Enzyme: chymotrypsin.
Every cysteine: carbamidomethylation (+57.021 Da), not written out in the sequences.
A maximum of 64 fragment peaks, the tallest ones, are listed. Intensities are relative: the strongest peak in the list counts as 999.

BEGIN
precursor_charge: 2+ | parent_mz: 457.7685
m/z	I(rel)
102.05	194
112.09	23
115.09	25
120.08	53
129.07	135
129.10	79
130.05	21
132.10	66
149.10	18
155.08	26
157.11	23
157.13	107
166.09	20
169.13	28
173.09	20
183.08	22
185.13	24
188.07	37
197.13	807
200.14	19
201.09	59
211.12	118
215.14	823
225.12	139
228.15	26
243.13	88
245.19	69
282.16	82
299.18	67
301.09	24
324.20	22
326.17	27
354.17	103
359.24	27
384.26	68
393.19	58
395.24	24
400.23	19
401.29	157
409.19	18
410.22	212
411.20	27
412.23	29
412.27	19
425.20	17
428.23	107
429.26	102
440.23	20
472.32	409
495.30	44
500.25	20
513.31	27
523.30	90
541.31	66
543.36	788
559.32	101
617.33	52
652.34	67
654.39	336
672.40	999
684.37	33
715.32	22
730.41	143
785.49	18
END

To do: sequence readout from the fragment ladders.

The precursor at m/z 457.7685, charge 2+, has a neutral mass of 913.522 Da.

y series, read from the C-terminus, starting from water plus a proton (19.018):
y1 132.10: +113.08 = L/I
y2 245.19: +113.09 = L/I
y3 401.29: +156.10 = R
y4 472.32: +71.03 = A
y5 543.36: +71.04 = A
y6 672.40: +129.04 = E
y7 785.49: +113.09 = L/I
Delta mass, final y ion to intact peptide (MH+): 129.04 = E

EIEAARLL matches; calculated mass 913.523 Da. Caveat: nothing in these steps tells L from I.

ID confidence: 99%
Assignments:
a1+: 102.05
immonium R-NH3: 112.09
y1+: 132.10
internal EA-CO: 173.09
internal EA-H2O: 183.08
internal EA: 201.09
a2+: 215.14
b2-H2O+: 225.12
internal AR: 228.15
b2+: 243.13
y2+: 245.19
internal AAR: 299.18
b3-H2O+: 354.17
y3-NH3+: 384.26
y3+: 401.29
internal AARL: 412.27
b4-H2O+: 425.20
internal EAAR: 428.23
y4+: 472.32
y5+: 543.36
b6-H2O+: 652.34
y6-H2O+: 654.39
y6+: 672.40
y7+: 785.49